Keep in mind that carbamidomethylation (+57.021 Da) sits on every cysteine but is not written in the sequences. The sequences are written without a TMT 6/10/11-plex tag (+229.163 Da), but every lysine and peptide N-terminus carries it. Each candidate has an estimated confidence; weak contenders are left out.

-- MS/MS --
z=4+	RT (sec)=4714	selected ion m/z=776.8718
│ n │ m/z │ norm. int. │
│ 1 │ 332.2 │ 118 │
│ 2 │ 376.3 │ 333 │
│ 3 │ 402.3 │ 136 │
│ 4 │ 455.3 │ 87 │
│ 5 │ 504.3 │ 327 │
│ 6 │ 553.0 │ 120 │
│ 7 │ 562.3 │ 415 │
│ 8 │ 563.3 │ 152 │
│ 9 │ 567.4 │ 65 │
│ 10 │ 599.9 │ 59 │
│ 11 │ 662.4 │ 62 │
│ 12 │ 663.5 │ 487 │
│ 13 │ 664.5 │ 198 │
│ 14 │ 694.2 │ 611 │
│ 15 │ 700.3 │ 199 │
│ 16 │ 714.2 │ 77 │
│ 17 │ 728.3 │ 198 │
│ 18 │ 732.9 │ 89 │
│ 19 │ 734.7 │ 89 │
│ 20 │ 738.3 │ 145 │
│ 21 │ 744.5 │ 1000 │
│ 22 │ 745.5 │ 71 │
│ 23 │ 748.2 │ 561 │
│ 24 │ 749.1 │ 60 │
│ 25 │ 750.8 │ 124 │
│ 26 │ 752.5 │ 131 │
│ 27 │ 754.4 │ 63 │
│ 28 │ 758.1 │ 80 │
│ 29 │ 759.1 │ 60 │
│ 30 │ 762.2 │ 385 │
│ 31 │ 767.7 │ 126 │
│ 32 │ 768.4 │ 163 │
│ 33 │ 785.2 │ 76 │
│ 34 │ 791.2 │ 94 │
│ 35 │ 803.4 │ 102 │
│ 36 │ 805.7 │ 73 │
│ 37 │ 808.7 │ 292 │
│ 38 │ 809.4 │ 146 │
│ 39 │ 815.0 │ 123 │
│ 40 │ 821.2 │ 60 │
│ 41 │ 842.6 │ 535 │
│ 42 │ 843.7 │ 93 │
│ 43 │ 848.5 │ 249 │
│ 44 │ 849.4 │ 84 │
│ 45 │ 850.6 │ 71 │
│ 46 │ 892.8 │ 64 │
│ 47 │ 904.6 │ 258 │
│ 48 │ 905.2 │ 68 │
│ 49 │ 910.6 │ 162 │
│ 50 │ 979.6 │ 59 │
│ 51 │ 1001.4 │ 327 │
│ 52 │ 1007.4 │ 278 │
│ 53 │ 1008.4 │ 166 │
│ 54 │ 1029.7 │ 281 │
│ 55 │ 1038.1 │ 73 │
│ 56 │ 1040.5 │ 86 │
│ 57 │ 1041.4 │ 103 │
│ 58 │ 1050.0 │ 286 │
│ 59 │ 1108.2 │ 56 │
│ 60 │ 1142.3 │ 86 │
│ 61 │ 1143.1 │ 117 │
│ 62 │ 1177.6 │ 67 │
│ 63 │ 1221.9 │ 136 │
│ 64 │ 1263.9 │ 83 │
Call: THS[+79.9663]VSADPSCRPGPGGQGPESATWK [speculative, 35%]; or THSVS[+79.9663]ADPSCRPGPGGQGPESATWK [speculative, 35%]; or T[+79.9663]HSVSADPSCRPGPGGQGPESATWK [speculative, 20%]
Source protein: Capping protein, Arp2/3 and myosin-I linker protein 2 (Carmil2, Q3V3V9) | Position in protein: 1154-1178 | Precursor neutral mass: 3103.458 Da
Fragment matches (top candidate): 332.2 is y3++ | 376.3 is y1 | 455.3 is b7-H3PO4++ | 553.0 is b8++ or y8++ | 562.3 is y2 | 563.3 is y2 iso1 | 663.5 is y3 | 664.5 is y3 iso1 | 700.3 is y18+++ | 750.8 is y13++ | 752.5 is prec-H3PO4++++ | 762.2 is y20+++ or b20+++ | 815.0 is b22+++ | 848.5 is b23+++ | 910.6 is b24+++ | 1001.4 is y17++ or b17++ | 1007.4 is b7 | 1008.4 is b7 iso1 | 1142.3 is b20++ or y20++ | 1221.9 is b22++

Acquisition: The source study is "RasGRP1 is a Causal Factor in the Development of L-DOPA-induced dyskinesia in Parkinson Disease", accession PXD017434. This one is from Mus musculus. The study asks how striatal RasGRP1 contributes to L-DOPA-induced dyskinesia in a 6-hydroxydopamine lesioned mouse model of Parkinson disease. Striatum from wild type and RasGRP1 knockout mice treated with L-DOPA was analysed by TMT-labelled phosphoproteomics, with both genotypes multiplexed in each plex. Recorded for this sample: material: striatum; treatment: L-DOPA; extract: phosphopeptide enrichment (Fe-NTA). Proteolysis was carried out with trypsin. Run on Orbitrap Fusion, fragmented with CID. The fragment scans are low resolution (about ±0.5 m/z).